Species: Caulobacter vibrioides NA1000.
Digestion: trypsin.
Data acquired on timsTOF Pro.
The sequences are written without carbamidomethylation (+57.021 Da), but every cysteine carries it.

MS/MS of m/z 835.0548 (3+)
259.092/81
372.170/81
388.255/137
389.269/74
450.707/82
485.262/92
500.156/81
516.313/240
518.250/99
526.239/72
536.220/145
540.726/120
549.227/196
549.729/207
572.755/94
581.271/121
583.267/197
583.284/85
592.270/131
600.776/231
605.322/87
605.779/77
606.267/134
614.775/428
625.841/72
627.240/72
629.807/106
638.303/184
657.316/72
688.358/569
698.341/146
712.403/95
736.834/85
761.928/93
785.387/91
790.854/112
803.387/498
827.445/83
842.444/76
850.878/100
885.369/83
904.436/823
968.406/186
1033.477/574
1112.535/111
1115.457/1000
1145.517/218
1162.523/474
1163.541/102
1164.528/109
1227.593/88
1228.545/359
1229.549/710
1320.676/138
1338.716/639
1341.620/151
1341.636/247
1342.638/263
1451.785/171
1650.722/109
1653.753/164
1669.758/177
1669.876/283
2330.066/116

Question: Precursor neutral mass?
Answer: 2502.143 Da, obtained as 3 × (m/z − 1.00728).

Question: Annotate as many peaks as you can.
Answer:
| m/z | ion |
|---|---|
| 388.255 | y4 |
| 516.313 | y5 +Q |
| 688.358 | y7 +GD |
| 803.387 | y8 +D |
| 904.436 | y9 +T |
| 1033.477 | y10 +E |
| 1162.523 | y11 +E |
| 638.303 | y12++ +I |
| 372.170 | b3 +WAN |
| 885.369 | b8 |
| 1115.457 | b10 +TE |
| 1228.545 | b11 +L |
| 614.775 | b11++ |
| 1341.620 | b12 +I |
| 850.878 | b15++ +EET |
| 785.387 | y8-H2O |
| 572.755 | y11-H2O++ |
| 968.406 | b9-H2O |
| 549.227 | b10-H2O++ |
| 606.267 | b11-NH3++ |
| 259.092 | int. EE |
| 485.262 | int. ELIE |
| 549.729 | b10-H2O++ isotope |

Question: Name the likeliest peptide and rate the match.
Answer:
1) WANAHGM[Oxidation]TTELIEETDGDQAGIK (99%)

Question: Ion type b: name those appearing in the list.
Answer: b3, b8, b10, b11, b12 and b15.

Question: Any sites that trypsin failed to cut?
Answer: The peptide contains none.

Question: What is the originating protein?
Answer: Peptide chain release factor 2 (prfB, B8GWM3), residues 150 to 172.

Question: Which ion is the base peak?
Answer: m/z 1115.457: b10, the first 10 residues (WANAHGMTTE), charge 1+.